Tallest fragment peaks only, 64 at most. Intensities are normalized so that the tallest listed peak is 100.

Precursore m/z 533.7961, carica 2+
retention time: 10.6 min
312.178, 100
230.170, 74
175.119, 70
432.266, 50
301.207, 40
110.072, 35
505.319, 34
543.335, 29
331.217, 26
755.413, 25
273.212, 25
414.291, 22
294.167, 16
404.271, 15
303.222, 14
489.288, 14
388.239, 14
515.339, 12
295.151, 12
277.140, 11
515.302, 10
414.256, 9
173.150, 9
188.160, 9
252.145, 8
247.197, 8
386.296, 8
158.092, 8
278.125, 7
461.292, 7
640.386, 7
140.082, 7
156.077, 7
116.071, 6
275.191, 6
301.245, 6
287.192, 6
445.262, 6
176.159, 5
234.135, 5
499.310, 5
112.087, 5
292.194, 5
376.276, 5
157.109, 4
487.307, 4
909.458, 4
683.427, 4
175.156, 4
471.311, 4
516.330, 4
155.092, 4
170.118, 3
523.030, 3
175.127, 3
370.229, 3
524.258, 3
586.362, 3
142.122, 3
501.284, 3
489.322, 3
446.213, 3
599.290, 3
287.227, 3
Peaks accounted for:
- y(1)+, 175.119
- y(2)+, 312.178
- y(4)+, 524.258
- b(1)+, 301.207
- b(2)+, 414.291
- b(3)+, 543.335
- b(4)+, 640.386
- b(5)+, 755.413
- y(1)-H2O+, 157.109
- y(1)-NH3+, 158.092
- y(2)-H2O+, 294.167
- y(2)-NH3+, 295.151
- a(1)+, 273.212
- a(2)+, 386.296
- a(3)+, 515.339
- H immonium, 110.072
- R-NH3 immonium, 112.087
- intact tag, 230.170
Suggested sequence: [TMT6plex]-ALEPDHR, 0.98
Mods: a TMT 6/10/11-plex tag on the N-terminus
Molecular formula: C43[13C]4H76N13[15N]O14
Monoisotopic mass: 1065.5770 Da
Cleavages seen: 6 of 6
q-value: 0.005
Measured neutral mass: 1065.578 Da

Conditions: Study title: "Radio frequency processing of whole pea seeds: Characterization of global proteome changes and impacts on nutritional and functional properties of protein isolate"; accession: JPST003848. Taxonomy: Lathyrus oleraceus subsp. oleraceus. The sample: material: seed protein isolate. The proteins were cleaved with trypsin. Recorded with HCD fragmentation (instrument: Q Exactive).